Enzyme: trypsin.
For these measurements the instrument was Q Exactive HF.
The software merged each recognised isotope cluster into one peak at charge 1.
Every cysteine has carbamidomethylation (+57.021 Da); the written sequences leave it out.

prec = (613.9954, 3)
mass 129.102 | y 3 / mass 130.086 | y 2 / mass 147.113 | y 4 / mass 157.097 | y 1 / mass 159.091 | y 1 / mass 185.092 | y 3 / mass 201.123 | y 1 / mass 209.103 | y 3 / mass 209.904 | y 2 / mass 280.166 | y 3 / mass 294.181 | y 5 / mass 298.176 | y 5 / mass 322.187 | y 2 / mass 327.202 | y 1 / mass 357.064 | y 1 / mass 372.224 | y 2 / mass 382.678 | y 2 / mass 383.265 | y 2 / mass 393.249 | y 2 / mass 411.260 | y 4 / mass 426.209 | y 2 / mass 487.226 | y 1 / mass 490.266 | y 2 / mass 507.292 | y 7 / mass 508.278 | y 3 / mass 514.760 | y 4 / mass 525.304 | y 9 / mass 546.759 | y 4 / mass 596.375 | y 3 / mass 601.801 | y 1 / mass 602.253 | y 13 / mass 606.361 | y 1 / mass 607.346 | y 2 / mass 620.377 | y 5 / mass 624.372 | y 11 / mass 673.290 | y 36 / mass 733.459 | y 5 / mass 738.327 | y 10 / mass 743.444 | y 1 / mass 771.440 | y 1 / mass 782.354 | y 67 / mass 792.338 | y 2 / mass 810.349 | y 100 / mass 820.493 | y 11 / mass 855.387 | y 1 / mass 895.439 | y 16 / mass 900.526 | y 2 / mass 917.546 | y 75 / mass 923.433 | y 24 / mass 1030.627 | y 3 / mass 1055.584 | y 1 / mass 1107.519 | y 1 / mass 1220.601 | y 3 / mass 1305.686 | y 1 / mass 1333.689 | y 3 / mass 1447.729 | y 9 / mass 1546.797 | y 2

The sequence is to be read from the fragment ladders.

Charge 3+ and m/z 613.9954 put the neutral mass of the precursor at 1838.964 Da.

y series | from C-terminus | start H2O + H+ (19.018):
y1 147.113: +128.095 = K
y2 294.181: +147.068 = F
y3 393.249: +99.068 = V
y4 507.292: +114.043 = N
y5 620.377: +113.085 = L/I
y6 733.459: +113.082 = L/I
y7 820.493: +87.034 = S
y8 917.546: +97.053 = P
y9 1030.627: +113.081 = L/I
Subtract the last y ion from the whole peptide (MH+): 809.34 = an unread stretch

We read the b series from the N-terminus, starting from a proton (1.007):
b 487.226: +486.219 = an unread stretch
b 602.253: +115.027 = D
b 673.290: +71.037 = A
b 810.349: +137.059 = H
b 923.433: +113.084 = L/I
b 1107.519: +184.086 = perhaps P + S (order unknown)
b 1220.601: +113.082 = L/I
b 1333.689: +113.088 = L/I
b 1447.729: +114.040 = N
b 1546.797: +99.068 = V
Final b -> MH+ less water: 275.16 = perhaps F + K (order unknown)

That gives <486.219>DAHLPSLLNVFK; these steps do not settle the rest. Leu and Ile weigh the same, so both are written L.

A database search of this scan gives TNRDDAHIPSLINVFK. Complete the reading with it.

486.219: TNRD, 486.219 by calculation
Total: 1838.964 Da calculated, 1838.964 Da from the precursor.

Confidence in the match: confident
Ions assigned: y1-H2O+ (129.102) | y1-NH3+ (130.086) | y1+ (147.113) | int. PS-CO (157.097) | int. PS (185.092) | int. SL (201.123) | int. AH (209.103) | int. IPS-H2O (280.166) | y2+ (294.181) | int. IPS (298.176) | int. AHI (322.187) | int. INV (327.202) | y3+ (393.249) | int. IPSL (411.260) | b4+ (487.226) | y4-NH3+ (490.266) | y4+ (507.292) | int. PSLIN (525.304) | b11-H2O++ (601.801) | b5+ (602.253) | y5+ (620.377) | int. PSLINV (624.372) | b6+ (673.290) | y6+ (733.459) | a7+ (782.354) | b7-H2O+ (792.338) | b7+ (810.349) | y7+ (820.493) | a8+ (895.439) | y8-NH3+ (900.526) | y8+ (917.546) | b8+ (923.433) | y9+ (1030.627) | b10+ (1107.519) | b11+ (1220.601) | a12+ (1305.686) | b12+ (1333.689) | b13+ (1447.729) | b14+ (1546.797)